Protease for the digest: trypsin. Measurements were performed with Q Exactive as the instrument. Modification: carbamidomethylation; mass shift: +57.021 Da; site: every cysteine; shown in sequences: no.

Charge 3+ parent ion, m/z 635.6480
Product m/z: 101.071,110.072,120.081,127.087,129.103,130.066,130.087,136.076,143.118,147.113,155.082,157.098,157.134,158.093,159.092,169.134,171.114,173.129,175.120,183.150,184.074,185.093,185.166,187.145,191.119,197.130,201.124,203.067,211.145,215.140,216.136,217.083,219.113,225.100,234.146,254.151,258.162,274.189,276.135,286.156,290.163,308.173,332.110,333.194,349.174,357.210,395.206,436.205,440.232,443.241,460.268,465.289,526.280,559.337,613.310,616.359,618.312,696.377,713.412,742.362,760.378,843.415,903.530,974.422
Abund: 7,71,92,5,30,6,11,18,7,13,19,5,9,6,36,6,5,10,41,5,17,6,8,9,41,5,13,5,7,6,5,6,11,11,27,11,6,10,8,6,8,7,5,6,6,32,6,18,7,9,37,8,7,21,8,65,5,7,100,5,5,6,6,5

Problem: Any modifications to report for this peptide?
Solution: No, none to report.

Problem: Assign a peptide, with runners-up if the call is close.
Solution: {"AFGIHSFTTDDPGVWVR": "99%"}

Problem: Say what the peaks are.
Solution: 713.412 [y6], 120.081 [immonium F], 110.072 [immonium H], 616.359 [y5], 175.120 [y1], 191.119 [a2], 460.268 [y3], 159.092 [immonium W], 357.210 [y6(2+)], 129.103 [int. GV-CO], 559.337 [y4], 155.082 [int. PG], 254.151 [int. PGV], 225.100 [int. HS], 219.113 [b2], 274.189 [y2], 443.241 [y3-NH3], 613.310 [b6], 276.135 [b3], 308.173 [int. GIH], 526.280 [b5], 143.118 [int. GI-CO], 440.232 [int. PGVW], 258.162 [int. VW-CO], 286.156 [int. VW], 843.415 [b8-H2O], 395.206 [int. GIHS], 217.083 [int. TD], 158.093 [y1-NH3], 157.098 [int. GV], 127.087 [int. PG-CO], 332.110 [int. TDD], 742.362 [b7-H2O], 760.378 [b7], 171.114 [int. GI]